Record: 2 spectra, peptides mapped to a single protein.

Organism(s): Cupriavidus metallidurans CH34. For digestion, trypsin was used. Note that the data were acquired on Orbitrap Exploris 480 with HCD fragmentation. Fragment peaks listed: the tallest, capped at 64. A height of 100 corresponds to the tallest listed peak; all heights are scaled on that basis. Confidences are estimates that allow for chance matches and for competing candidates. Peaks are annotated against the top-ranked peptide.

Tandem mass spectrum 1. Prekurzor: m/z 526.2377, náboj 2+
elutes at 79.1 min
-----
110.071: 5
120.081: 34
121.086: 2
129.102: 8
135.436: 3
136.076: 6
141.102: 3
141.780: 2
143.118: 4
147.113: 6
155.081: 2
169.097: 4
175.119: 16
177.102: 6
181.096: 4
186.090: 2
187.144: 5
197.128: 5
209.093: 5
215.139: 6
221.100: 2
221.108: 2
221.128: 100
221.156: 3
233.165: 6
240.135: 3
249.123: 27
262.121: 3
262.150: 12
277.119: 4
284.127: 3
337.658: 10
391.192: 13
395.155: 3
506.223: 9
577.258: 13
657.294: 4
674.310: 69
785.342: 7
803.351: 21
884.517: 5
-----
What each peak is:
- imm F, 120.08
- imm F+i, 121.09
- int(PA-CO), 141.10
- int(PA), 169.10
- y1, 175.12
- a2, 221.13
- b2, 249.12
- y2, 262.15
- int(FE), 277.12
- y6^2, 337.66
- y3, 391.19
- y4, 506.22
- y5, 577.26
- y6, 674.31
- y7-H2O, 785.34
- y7, 803.35
Potential peptides:
#1 TFEPADESR - secure, 99%

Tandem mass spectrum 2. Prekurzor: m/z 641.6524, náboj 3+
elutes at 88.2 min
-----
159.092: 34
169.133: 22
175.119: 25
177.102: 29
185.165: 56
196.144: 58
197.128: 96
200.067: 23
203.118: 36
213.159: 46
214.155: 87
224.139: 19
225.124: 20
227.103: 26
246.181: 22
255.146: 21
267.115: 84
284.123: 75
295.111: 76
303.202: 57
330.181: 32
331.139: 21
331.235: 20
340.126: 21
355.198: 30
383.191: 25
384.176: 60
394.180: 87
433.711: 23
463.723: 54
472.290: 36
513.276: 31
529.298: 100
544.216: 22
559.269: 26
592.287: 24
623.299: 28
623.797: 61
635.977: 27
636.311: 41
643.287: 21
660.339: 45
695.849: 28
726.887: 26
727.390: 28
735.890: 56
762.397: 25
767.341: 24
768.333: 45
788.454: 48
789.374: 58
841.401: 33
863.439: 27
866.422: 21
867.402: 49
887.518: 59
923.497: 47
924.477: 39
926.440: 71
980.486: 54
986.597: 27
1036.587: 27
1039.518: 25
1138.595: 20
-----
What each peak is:
- int(VI-CO), 185.17
- int(VI), 213.16
- a2, 214.16
- b2-H2O, 224.14
- b2-NH3, 225.12
- int(PE), 227.10
- y2, 246.18
- int(PEG), 284.12
- y3, 303.20
- int(SHD), 340.13
- int(PEGV), 383.19
- b7-H2O^2, 384.18
- b8-H2O^2, 433.71
- y8^2, 463.72
- y5, 529.30
- b10-NH3^2, 559.27
- b11-H2O^2, 623.30
- b11-NH3^2, 623.80
- p-NH3^3, 635.98
- p-NH3^3+i, 636.31
- y6, 660.34
- y12^2, 695.85
- b7-H2O, 767.34
- b7-NH3, 768.33
- y7, 789.37
- y15^2, 841.40
- b8-H2O, 866.42
- b8-NH3, 867.40
- y8, 926.44
- b9-NH3, 980.49
- y9, 1039.52
- y10, 1138.60
Potential peptides:
#1 QLGFSHDVIHEMPEGVK - secure, 99%

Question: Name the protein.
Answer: Large ribosomal subunit protein uL6 (rplF, Q1LI52).

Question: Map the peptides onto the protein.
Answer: TFEPADESR (51-59), QLGFSHDVIHEMPEGVK (106-122).

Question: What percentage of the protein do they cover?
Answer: The peptides include 26 of the 177 residues of the protein (15%).